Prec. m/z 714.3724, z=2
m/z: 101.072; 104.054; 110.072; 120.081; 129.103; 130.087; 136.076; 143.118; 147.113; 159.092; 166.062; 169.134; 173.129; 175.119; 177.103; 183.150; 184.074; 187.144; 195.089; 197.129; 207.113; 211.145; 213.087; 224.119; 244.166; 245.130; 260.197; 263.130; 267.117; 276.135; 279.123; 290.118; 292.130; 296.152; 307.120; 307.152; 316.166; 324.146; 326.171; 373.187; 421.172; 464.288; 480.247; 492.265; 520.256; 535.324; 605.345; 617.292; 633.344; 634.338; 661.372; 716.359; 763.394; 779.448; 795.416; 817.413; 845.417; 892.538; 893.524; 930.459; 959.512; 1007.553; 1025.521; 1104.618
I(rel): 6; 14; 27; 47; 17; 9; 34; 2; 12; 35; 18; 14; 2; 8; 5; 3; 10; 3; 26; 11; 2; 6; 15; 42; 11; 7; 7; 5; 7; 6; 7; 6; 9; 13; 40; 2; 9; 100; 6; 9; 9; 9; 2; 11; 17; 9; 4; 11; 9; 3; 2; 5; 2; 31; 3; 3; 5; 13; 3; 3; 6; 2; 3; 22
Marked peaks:
y1: 147.11
y2: 260.20
y4: 464.29
y5: 535.32
y7: 779.45
y8: 892.54
y9: 1007.55
y10: 1104.62
b2: 324.15
y1-H2O: 129.10
y1-NH3: 130.09
a2: 296.15
internal IP-CO: 183.15
internal IP: 211.15
internal PD: 213.09
internal PF: 245.13
internal FAG: 276.14
internal PFA: 316.17
internal PDI: 326.17
internal PFAG: 373.19
internal PFAGF: 520.26
internal PFAGFI: 633.34
imm H: 110.07
imm F: 120.08
imm W: 159.09
Putative IDs: {"WHPDIPFAGFIK": "probable"}
Modifications: none | Calculated mass: 1426.7398 Da | Precursor mass error: -6.7 ppm | Taxon: Neurospora crassa | Observed mass: 1426.730 Da | Stretches of unproven order: W1-H2, P6-F7, G9-F10

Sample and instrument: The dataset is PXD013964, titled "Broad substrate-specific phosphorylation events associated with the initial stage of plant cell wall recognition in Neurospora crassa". Species: Neurospora crassa. Recorded for this sample: strain: FGSC 2489; genotype: wild type; medium: Vogel's salts, pre-grown on 2% sucrose; treatment: D-xylose; dose: 2 mM; time: 2 minute. Digestion was done with trypsin. MS used: Q Exactive.